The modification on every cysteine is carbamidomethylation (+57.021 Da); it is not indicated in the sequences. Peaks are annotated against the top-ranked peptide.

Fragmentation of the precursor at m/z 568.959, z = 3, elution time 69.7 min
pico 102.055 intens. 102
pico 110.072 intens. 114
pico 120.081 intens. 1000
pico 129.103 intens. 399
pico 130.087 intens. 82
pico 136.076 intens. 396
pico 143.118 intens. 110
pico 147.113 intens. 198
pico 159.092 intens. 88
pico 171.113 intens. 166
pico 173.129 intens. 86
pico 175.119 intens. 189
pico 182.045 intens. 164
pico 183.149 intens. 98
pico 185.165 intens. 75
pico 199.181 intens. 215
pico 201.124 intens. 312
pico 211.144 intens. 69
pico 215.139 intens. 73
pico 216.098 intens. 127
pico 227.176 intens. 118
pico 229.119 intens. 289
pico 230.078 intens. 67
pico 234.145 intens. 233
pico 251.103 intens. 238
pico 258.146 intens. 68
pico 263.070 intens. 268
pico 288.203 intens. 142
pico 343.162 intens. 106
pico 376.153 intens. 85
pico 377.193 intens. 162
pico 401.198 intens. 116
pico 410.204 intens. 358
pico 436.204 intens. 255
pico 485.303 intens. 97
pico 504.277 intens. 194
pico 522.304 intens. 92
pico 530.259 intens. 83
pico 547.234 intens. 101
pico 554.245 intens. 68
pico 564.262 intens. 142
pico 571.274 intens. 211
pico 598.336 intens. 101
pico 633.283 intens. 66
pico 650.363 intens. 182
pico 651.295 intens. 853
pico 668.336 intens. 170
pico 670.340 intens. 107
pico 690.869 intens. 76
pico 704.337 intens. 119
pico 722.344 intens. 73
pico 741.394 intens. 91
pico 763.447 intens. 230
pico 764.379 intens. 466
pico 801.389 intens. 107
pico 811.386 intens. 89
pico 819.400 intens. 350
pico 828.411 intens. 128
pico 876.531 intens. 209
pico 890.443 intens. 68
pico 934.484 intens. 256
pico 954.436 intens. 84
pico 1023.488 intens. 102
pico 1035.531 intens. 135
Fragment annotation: y1 147.113; y2 234.145; y4 436.204; y5 564.262; y6 651.295; y7 764.379; y9 934.484; y10 1035.531; b2 229.119; b5 571.274; b6 670.340; b8 828.411; y1-H2O 129.103; y1-NH3 130.087; y5-NH3 547.234; y6-H2O 633.283; b5-NH3 554.245; b8-NH3 811.386; a2 201.124; internal VTG 258.146; internal LDN 343.162; E immonium 102.055
Likeliest peptide: VELDNVTGLLSQSDSK, 99%
Molecular formula: C71H121N19O29 | Calculated monoisotopic mass: 1703.8578 Da | Intensity explained: 40% | Measured neutral mass: 1703.855 Da
Probably co-isolated: DM(+15.99)ILQFISR (2+), giving y1 175.119; b2 263.070; b3 376.153; y4 522.304; y5 650.363; y6 763.447; y7 876.531

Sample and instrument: Origin (species): Homo sapiens. Experimental condition: material: kidney tissue; method: LC-MS/MS, Q Exactive HF. Precursors were fragmented using HCD.